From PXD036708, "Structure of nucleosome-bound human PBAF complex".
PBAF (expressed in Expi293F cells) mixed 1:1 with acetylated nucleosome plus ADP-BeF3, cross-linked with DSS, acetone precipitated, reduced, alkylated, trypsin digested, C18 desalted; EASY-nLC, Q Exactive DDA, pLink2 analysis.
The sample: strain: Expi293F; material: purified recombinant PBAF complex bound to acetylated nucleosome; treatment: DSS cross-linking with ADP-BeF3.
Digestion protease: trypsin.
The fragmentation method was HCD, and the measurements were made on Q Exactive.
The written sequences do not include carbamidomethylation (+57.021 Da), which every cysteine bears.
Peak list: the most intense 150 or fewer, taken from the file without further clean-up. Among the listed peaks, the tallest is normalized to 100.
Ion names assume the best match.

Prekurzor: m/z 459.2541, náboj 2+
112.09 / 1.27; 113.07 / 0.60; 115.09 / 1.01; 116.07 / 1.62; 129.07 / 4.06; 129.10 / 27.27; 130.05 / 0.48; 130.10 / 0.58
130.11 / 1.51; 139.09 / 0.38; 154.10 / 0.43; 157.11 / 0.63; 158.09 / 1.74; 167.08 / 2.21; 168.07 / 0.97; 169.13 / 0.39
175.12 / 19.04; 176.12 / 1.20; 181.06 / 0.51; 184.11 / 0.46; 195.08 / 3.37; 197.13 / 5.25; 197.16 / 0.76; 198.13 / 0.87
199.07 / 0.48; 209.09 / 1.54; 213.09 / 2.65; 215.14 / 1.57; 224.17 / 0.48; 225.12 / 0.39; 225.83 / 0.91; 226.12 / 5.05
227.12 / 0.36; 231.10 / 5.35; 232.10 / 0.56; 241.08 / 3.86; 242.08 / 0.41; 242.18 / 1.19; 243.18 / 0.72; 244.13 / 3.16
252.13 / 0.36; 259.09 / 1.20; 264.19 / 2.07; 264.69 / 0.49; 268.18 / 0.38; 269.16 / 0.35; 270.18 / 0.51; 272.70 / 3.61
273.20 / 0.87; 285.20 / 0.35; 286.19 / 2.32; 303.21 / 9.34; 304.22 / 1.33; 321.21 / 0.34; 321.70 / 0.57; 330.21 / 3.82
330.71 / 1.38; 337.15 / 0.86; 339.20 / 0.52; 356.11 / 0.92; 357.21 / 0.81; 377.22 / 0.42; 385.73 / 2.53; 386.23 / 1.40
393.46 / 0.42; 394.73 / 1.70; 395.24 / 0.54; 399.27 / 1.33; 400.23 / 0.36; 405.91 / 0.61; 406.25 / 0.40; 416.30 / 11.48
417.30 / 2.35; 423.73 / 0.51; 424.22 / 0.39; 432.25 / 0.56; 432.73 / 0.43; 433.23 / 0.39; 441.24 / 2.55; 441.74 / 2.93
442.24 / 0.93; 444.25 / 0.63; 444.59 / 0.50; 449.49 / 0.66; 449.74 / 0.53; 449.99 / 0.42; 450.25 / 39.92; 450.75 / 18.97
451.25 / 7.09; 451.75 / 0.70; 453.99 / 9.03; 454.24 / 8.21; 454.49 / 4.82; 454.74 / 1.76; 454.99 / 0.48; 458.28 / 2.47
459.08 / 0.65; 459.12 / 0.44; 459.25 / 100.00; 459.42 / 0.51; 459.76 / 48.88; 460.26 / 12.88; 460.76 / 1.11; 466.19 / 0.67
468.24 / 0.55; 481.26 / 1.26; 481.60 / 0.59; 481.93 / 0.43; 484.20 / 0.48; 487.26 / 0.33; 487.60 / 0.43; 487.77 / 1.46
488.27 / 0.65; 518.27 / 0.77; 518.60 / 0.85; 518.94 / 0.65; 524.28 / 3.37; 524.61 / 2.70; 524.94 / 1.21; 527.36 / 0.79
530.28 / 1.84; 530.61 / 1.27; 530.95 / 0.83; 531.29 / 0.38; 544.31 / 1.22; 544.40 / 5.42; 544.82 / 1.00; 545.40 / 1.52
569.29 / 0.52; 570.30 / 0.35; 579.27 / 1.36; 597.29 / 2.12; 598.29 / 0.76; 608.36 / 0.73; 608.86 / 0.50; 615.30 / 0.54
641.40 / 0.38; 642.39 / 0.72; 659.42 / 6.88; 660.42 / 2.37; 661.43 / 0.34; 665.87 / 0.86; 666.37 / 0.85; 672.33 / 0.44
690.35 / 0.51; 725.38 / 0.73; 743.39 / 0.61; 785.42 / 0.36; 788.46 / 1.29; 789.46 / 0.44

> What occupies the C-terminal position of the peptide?
R = arginine.

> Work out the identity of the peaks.
175.12 = y1 +R, 303.21 = y2 +K, 416.30 = y3 +I, 544.40 = y4 +K, 272.70 = y4^2, 659.42 = y5 +D, 330.21 = y5^2, 788.46 = y6 +E, 394.73 = y6^2, 259.09 = b2 +Q(deam)E, 615.30 = b5 +DKI, 743.39 = b6 +K, 157.11 = y1-H2O, 158.09 = y1-NH3, 285.20 = y2-H2O, 286.19 = y2-NH3, 399.27 = y3-NH3, 527.36 = y4-NH3, 264.19 = y4-NH3^2, 642.39 = y5-NH3, 321.21 = y5-H2O^2, 385.73 = y6-H2O^2, 241.08 = b2-H2O, 356.11 = b3-H2O, 484.20 = b4-H2O, 597.29 = b5-H2O, 725.38 = b6-H2O, 231.10 = a2, 450.25 = prec-H2O^2, 459.25 = prec^2, 242.18 = KI internal, 244.13 = DK internal, 357.21 = DKI internal, 112.09 = imm R-NH3, 176.12 = y1 M+1, 232.10 = a2 M+1, 242.08 = b2-H2O M+1, 264.69 = y4-NH3^2 M+1, 273.20 = y4^2 M+1, 304.22 = y2 M+1, 330.71 = y5^2 M+1, 386.23 = y6-H2O^2 M+1, 395.24 = y6^2 M+1, 417.30 = y3 M+1, 450.75 = prec-H2O^2 M+1, 451.25 = prec-H2O^2 M+2, 451.75 = prec-H2O^2 M+3, 459.76 = prec^2 M+1, 460.26 = prec^2 M+2, 460.76 = prec^2 M+3, 545.40 = y4 M+1, 598.29 = b5-H2O M+1, 660.42 = y5 M+1, 661.43 = y5 M+2, 789.46 = y6 M+1

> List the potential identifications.
Q(deam)EDKIKR
Match probability: 99%

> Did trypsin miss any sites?
Number missed: 2, directly after K4 and K6.

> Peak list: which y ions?
y1, y2, y3, y4, y5 and y6.

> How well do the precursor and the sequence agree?
Theory gives m/z 459.2562; the error is then -4.5 ppm.

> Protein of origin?
Protein fantom (RPGRIP1L, Q68CZ1), residues 71 to 77.